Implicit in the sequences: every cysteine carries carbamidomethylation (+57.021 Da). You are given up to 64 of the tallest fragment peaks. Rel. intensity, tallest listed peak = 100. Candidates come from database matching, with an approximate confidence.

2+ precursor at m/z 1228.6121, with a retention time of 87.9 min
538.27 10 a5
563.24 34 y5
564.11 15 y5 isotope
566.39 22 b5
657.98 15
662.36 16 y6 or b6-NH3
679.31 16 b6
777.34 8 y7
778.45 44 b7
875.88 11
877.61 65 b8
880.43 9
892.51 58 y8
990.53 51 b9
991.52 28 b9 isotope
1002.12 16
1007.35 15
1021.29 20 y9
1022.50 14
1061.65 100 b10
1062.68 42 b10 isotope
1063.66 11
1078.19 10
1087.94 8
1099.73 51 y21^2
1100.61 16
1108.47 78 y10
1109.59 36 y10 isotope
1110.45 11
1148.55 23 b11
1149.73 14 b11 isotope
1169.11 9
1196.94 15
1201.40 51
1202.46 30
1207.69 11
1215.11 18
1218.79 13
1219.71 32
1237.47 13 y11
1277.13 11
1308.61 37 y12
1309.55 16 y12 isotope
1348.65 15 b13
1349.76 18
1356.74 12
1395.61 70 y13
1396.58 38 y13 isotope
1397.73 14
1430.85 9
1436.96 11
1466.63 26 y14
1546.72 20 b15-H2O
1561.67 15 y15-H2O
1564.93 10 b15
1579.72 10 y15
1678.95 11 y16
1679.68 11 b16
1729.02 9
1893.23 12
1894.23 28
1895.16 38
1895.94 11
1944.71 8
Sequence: [Gln->pyro-Glu]-QFPPILVVLASAESEDDVEEASK, firm
Chemical formula: C109H170N24O40 | Mass error: +3.7 ppm | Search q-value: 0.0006

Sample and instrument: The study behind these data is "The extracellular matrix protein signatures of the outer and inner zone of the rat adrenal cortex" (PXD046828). Organism: Rattus norvegicus. Sample details: strain: Sprague-Dawley; extract: decellularized extracellular matrix; sex: female. Peptides were produced with trypsin as the protease. Instrument: LTQ Orbitrap Velos, CID. Expect fragment mass errors of up to 0.5 m/z.